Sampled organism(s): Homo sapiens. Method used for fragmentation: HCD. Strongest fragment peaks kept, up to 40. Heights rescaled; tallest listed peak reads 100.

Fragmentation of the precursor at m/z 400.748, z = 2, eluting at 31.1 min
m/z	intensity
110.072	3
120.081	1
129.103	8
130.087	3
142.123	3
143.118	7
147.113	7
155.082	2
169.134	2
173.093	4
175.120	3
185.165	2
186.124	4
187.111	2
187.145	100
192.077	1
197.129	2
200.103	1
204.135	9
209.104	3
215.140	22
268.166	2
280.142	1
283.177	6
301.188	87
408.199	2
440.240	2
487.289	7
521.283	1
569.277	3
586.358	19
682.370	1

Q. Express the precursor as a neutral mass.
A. 799.481 Da, obtained as 2 × (m/z − 1.00728).

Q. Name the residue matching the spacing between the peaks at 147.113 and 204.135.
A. The difference is 57.022, which corresponds to glycine (G), residue mass 57.021.

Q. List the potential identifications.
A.
  TLVSVPGK (confidence 0.99)

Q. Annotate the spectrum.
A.
- y1, 147.11
- y2, 204.14
- y3, 301.19
- y5, 487.29
- y6, 586.36
- b2, 215.14
- y1-H2O, 129.10
- y1-NH3, 130.09
- y2-H2O, 186.12
- y2-NH3, 187.11
- y3-H2O, 283.18
- b2-H2O, 197.13
- a2, 187.15
- internal-PG, 155.08

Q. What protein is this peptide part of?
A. Kelch repeat and BTB domain-containing protein 4 (KBTBD4, Q9NVX7), residues 338 to 345.

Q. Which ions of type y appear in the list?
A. y1, y2, y3, y5 and y6.

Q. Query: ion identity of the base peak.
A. The identity of the m/z 187.145 peak is a2: the first 2 residues (TL), charge 1+, minus CO.